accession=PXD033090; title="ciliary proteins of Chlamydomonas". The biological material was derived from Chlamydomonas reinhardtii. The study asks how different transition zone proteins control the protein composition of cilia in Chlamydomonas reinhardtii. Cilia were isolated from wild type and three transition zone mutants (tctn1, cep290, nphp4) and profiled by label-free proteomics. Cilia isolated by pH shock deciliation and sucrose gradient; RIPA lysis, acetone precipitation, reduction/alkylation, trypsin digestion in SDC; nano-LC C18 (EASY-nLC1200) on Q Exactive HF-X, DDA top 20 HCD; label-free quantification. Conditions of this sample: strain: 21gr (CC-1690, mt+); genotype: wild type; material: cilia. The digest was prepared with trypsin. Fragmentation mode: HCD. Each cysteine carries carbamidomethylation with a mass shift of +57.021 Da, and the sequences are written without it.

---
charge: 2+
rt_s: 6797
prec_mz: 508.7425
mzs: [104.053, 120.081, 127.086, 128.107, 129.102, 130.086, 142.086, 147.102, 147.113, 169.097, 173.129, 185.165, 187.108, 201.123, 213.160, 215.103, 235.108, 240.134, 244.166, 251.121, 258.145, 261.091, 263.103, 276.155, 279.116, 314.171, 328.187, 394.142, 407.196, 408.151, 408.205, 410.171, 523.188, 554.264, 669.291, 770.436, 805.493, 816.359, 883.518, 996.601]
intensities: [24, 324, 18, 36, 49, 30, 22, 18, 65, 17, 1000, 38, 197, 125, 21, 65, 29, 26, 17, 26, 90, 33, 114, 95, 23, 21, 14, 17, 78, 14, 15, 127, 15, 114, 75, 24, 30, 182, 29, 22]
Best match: SLFDFMEK
How sure: 99%
Formula: C47H69N9O14S
Precursor mass error: +1.9 ppm
Bond coverage: 6 of 7
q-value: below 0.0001
Protein: AAA+ ATPase domain-containing protein (CHLRE_16g685450v5, A0A2K3CUR8)
Organism: Chlamydomonas reinhardtii
Measured neutral mass: 1015.470 Da
Order not shown by the fragments: S1-L2
Interpreted peaks:
147.113 → y1
276.155 → y2
407.196 → y3
554.264 → y4
669.291 → y5
816.359 → y6
201.123 → b2
129.102 → y1-H2O
130.086 → y1-NH3
258.145 → y2-H2O
173.129 → a2
235.108 → int. FD-CO
251.121 → int. FM-CO
261.091 → int. ME
263.103 → int. FD
279.116 → int. FM
394.142 → int. DFM
410.171 → int. FDF
523.188 → int. DFME
104.053 → immonium M
120.081 → immonium F